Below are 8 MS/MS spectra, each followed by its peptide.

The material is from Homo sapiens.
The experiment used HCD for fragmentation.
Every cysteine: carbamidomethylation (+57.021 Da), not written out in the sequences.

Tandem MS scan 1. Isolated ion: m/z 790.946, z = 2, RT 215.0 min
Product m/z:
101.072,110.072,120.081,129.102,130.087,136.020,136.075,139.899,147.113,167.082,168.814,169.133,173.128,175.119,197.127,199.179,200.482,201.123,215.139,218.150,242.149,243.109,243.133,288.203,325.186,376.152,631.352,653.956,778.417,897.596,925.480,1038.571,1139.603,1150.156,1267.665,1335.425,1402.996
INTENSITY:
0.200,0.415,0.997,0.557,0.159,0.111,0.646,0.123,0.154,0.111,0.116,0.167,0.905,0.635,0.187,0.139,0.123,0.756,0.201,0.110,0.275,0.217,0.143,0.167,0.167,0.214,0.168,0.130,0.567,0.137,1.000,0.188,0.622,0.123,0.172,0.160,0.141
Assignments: 175.119 (y1), 288.203 (y2), 631.352 (y5), 778.417 (y6), 925.480 (y7), 1038.571 (y8), 1139.603 (y9), 1267.665 (y10), 201.123 (b2), 173.128 (a2), 197.127 (internal-TL-H2O), 215.139 (internal-TL), 242.149 (internal-LQ), 243.109 (internal-NQ), 101.072 (immonium Q), 120.081 (immonium F)
Best hit: SLLQTLFFTNQLR - 99%
Molecular formula: C73H117N19O20 | Monoisotopic mass: 1579.8722 Da | Order not shown by the fragments: S1-L2, T9-Q11

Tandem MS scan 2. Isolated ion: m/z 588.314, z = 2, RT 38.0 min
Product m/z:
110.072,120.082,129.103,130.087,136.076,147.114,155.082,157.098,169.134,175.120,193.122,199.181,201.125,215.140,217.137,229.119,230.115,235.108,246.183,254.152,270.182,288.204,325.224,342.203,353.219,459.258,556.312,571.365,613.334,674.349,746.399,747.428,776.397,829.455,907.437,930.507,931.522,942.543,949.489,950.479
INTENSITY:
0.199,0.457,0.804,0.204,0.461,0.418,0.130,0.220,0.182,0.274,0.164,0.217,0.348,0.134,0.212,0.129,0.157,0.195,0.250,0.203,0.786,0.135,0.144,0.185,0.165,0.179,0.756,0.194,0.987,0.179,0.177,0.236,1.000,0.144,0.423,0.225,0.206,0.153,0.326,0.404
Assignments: 147.114 (y1), 459.258 (y5), 556.312 (y6), 613.334 (y7), 776.397 (y8), 907.437 (y9), 129.103 (y1-H2O), 130.087 (y1-NH3), 136.076 (immonium Y)
Best hit: [Acetyl]-ILMYGPPGTGK - 99%
Molecular formula: C54H86N12O15S | Monoisotopic mass: 1174.6056 Da | Order not shown by the fragments: I1-L2, P7-G10

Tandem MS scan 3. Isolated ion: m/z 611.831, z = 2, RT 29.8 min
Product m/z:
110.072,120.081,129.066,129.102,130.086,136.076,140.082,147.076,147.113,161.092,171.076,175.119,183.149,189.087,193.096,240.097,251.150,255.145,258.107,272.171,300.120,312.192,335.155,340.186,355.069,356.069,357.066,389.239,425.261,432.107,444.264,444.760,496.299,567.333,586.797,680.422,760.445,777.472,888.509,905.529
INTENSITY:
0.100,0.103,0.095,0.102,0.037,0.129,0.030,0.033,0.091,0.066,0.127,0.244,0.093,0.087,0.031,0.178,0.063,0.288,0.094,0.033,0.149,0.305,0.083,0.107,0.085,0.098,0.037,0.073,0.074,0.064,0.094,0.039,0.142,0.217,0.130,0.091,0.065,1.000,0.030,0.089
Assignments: 175.119 (y1), 425.261 (y3), 496.299 (y4), 567.333 (y5), 680.422 (y6), 777.472 (y7), 389.239 (y7 2+), 905.529 (y8), 189.087 (b2), 760.445 (y7-NH3), 888.509 (y8-NH3), 444.760 (y8-NH3 2+), 171.076 (b2-H2O), 300.120 (b3-H2O), 161.092 (a2), 240.097 (internal-EQ-H2O), 251.150 (internal-LH), 258.107 (internal-EQ), 110.072 (immonium H)
Best hit: TSEQPIAALHR - 99%
Molecular formula: C52H87N17O17 | Monoisotopic mass: 1221.6466 Da | Order not shown by the fragments: T1-S2, L9-H10

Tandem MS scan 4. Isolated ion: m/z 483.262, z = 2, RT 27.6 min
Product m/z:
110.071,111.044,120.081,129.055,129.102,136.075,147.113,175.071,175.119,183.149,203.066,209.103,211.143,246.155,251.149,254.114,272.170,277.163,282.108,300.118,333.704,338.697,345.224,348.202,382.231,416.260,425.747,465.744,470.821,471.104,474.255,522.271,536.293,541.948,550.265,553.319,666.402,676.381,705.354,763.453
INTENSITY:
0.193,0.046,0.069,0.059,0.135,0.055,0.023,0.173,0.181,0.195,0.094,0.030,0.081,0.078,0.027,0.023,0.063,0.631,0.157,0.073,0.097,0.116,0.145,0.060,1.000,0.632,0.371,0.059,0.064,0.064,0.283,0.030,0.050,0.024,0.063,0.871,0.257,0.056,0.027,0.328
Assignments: 175.119 (y1), 246.155 (y2), 345.224 (y3), 416.260 (y4), 553.319 (y5), 277.163 (y5 2+), 666.402 (y6), 333.704 (y6 2+), 763.453 (y7), 382.231 (y7 2+), 425.747 (y8 2+), 203.066 (b2), 300.118 (b3), 550.265 (b5), 536.293 (y5-NH3), 282.108 (b3-H2O), 175.071 (a2), 474.255 (precursor-H2O 2+), 183.149 (internal-PL-CO), 209.103 (internal-HA), 211.143 (internal-PL), 251.149 (internal-LH), 348.202 (internal-PLH), 110.071 (immonium H)
Best hit: DSPLHAVAR - 99%
Molecular formula: C41H68N14O13 | Monoisotopic mass: 964.5090 Da | Order not shown by the fragments: none

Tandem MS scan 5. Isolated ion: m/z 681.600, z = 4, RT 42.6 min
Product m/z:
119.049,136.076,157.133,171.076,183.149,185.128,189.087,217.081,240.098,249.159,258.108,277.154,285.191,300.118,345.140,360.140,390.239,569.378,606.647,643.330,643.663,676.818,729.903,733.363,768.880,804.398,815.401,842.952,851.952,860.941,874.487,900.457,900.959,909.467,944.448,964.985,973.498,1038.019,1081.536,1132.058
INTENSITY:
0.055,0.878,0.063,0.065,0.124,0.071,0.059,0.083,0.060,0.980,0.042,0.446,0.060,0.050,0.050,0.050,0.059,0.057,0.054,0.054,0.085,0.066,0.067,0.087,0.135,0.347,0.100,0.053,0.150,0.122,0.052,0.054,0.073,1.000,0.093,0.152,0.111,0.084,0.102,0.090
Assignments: 360.140 (y3), 815.401 (y6), 944.448 (y7), 676.818 (y10 2+), 733.363 (y11 2+), 768.880 (y12 2+), 804.398 (y13 2+), 860.941 (y14 2+), 909.467 (y15 2+), 606.647 (y15 3+), 973.498 (y16 2+), 1038.019 (y17 2+), 1081.536 (y18 2+), 1132.058 (y19 2+), 277.154 (b2), 390.239 (b3), 900.457 (y15-H2O 2+), 900.959 (y15-NH3 2+), 964.985 (y16-NH3 2+), 249.159 (a2), 157.133 (internal-IA-CO), 171.076 (internal-TS-H2O), 185.128 (internal-IA), 189.087 (internal-TS), 217.081 (internal-SE), 240.098 (internal-EQ-H2O), 258.108 (internal-EQ), 345.140 (internal-SEQ), 136.076 (immonium Y)
Best hit: YLIATSEQPIAALHRDEWLRPED - 99%
Molecular formula: C122H187N33O38 | Monoisotopic mass: 2722.3715 Da | Order not shown by the fragments: Y1-L2, H14-D16, W18-R20, P21-D23

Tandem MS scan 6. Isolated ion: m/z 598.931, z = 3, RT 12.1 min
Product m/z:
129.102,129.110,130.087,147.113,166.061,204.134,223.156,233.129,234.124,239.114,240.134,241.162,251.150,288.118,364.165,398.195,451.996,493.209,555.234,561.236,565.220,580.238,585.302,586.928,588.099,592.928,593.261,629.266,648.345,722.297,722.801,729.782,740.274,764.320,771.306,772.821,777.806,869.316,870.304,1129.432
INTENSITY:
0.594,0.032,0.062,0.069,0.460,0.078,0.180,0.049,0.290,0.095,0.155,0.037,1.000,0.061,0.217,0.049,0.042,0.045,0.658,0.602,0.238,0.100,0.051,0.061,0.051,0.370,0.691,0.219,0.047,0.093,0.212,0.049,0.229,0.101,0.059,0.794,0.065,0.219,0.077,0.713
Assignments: 147.113 (y1), 204.134 (y2), 364.165 (y3), 493.209 (y4), 580.238 (y5), 740.274 (y6), 869.316 (y7), 1129.432 (y9), 565.220 (y9 2+), 629.266 (y10 2+), 722.297 (y12 2+), 772.821 (y13 2+), 561.236 (y14 3+), 251.150 (b2), 129.102 (y1-H2O), 130.087 (y1-NH3), 648.345 (b6-H2O), 223.156 (a2), 592.928 (precursor-H2O 3+), 593.261 (precursor-NH3 3+), 239.114 (internal-HT), 288.118 (internal-TGE)
Best hit: IHTGEKPYECSECGK - 90%
Molecular formula: C74H115N21O27S2 | Monoisotopic mass: 1793.7713 Da | Order not shown by the fragments: G4-E5, P7-Y8

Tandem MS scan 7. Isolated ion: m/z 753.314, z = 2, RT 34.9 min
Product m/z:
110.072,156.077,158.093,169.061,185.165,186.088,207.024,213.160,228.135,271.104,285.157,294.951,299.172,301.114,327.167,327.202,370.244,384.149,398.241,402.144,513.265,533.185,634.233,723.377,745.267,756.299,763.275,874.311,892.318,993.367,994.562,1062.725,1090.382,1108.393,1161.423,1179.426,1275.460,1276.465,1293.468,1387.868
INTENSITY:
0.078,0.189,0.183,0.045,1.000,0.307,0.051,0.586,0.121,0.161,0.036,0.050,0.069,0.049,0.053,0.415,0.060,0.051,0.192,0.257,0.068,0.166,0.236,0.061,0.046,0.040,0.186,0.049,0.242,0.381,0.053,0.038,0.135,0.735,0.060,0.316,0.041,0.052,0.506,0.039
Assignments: 156.077 (y1), 271.104 (y2), 402.144 (y3), 533.185 (y4), 634.233 (y5), 763.275 (y6), 892.318 (y7), 993.367 (y8), 1108.393 (y9), 1179.426 (y10), 1293.468 (y11), 213.160 (b2), 327.202 (b3), 398.241 (b4), 513.265 (b5), 745.267 (y6-H2O), 874.311 (y7-H2O), 1090.382 (y9-H2O), 1161.423 (y10-H2O), 1275.460 (y11-H2O), 185.165 (a2), 370.244 (a4), 158.093 (internal-NA-CO), 186.088 (internal-NA), 228.135 (internal-LN), 299.172 (internal-LNA), 301.114 (internal-NAD), 110.072 (immonium H), 1276.465 (y11-H2O isotope)
Best hit: VLNADTQ[Deamidated]ETMMDH - 99%
Molecular formula: C60H96N16O25S2 | Monoisotopic mass: 1504.6174 Da | Order not shown by the fragments: V1-L2

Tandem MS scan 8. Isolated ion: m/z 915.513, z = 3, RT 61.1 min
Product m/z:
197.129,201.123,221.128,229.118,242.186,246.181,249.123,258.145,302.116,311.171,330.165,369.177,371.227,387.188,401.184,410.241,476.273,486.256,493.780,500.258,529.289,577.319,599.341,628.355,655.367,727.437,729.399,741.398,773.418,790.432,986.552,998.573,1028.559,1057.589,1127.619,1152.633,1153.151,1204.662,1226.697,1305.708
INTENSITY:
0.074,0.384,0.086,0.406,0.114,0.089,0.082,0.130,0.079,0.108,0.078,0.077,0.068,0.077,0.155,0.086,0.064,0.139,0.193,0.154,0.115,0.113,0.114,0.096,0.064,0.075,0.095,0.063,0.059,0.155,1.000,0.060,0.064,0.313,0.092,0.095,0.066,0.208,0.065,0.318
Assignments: 246.181 (y2), 476.273 (y4), 577.319 (y5), 790.432 (y7), 986.552 (y9), 493.780 (y9 2+), 1057.589 (y10), 1204.662 (y11), 1305.708 (y12), 197.129 (internal-PV), 201.123 (internal-VT), 221.128 (internal-TF-CO), 229.118 (internal-VE), 242.186 (internal-LK), 249.123 (internal-TF), 258.145 (internal-TGV), 302.116 (internal-PGM[Oxidation]), 311.171 (internal-PVN), 330.165 (internal-VET), 371.227 (internal-TGVL), 387.188 (internal-VETG), 401.184 (internal-PGM[Oxidation]V), 410.241 (internal-PVNV), 500.258 (internal-PGM[Oxidation]VV)
Best hit: GRVETGVLKPGM[Oxidation]VVTFAPVNVTTEVK - 90%
Molecular formula: C122H206N32O37S | Monoisotopic mass: 2743.4942 Da | Order not shown by the fragments: G1-V14, P18-V19, N20-V21, T23-E24, V25-K26